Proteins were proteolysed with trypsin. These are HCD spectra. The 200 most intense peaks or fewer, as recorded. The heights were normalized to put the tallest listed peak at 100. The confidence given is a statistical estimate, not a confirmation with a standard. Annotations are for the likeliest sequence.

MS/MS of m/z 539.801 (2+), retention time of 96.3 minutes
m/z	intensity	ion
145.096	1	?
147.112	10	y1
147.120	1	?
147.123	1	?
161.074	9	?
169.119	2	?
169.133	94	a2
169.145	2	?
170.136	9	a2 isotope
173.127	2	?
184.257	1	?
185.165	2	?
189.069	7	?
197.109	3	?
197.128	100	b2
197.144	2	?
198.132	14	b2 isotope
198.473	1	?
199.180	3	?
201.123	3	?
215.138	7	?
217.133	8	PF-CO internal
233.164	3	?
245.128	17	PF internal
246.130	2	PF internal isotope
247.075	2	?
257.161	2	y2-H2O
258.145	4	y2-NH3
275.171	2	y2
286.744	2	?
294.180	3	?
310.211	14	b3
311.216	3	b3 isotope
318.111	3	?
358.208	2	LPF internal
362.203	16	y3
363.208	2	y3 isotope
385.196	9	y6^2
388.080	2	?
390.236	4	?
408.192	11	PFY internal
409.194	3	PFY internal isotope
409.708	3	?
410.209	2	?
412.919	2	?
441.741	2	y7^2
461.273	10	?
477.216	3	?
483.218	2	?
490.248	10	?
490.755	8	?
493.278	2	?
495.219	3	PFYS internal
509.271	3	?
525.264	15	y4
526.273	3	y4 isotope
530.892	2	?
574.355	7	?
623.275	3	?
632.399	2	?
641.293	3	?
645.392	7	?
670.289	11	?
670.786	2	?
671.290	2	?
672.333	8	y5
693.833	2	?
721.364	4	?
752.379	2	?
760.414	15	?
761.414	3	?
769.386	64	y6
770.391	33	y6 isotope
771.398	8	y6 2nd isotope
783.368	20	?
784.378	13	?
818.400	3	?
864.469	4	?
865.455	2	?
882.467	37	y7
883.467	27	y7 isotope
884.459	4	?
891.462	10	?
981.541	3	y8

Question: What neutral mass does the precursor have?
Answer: 1077.587 Da, i.e. (m/z − 1.00728) × 2.

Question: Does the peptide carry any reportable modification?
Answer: Negative.

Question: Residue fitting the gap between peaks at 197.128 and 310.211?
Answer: The peaks are 113.083 apart, matching leucine or isoleucine (L/I) with residue mass 113.084.

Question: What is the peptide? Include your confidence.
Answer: {"PVLPFYSQK": "99%"}

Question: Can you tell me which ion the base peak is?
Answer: m/z 197.128 = b2; the first 2 residues (PV), charge 1+.

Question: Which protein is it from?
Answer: Methionine--tRNA ligase (metG, Q6MMA3, Bdellovibrio bacteriovorus), residues 489 to 497.